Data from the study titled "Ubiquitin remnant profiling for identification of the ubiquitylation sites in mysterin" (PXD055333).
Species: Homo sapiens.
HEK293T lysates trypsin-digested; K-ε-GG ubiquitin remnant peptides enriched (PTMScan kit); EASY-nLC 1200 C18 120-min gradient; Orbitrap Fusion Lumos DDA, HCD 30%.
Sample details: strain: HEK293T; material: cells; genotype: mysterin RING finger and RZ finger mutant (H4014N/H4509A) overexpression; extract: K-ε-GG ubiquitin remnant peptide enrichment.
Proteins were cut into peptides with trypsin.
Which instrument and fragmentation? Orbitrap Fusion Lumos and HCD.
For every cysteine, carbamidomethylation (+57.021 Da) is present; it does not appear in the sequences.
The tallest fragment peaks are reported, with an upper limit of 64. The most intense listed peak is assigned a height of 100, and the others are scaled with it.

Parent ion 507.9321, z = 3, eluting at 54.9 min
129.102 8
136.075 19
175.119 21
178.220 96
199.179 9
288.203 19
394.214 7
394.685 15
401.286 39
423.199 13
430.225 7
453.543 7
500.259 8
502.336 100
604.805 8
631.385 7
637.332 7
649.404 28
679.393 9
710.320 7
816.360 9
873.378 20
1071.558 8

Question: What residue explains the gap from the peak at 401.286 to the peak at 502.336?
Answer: They sit 101.050 apart, and that matches threonine (T) (residue mass 101.048).

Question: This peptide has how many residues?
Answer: 12 residues long.

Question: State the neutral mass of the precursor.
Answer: Mass (neutral) 1520.774 Da, computed as (m/z − 1.00728) × 3.

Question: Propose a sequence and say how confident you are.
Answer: AK[+114.0429]HSGDYFTLLR
Certainty: 0.99
Competing matches: none found

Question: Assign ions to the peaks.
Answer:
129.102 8 ?
136.075 19 imm Y
175.119 21 y1
178.220 96 ?
199.179 9 ?
288.203 19 y2
394.214 7 ?
394.685 15 ?
401.286 39 y3
423.199 13 ?
430.225 7 ?
453.543 7 ?
500.259 8 ?
502.336 100 y4
604.805 8 y10++
631.385 7 ?
637.332 7 ?
649.404 28 y5
679.393 9 ?
710.320 7 b6
816.360 9 ?
873.378 20 b7
1071.558 8 y9

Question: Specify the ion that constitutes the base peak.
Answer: Identity of m/z 502.336: y4 - the last 4 residues (TLLR), charge 1+.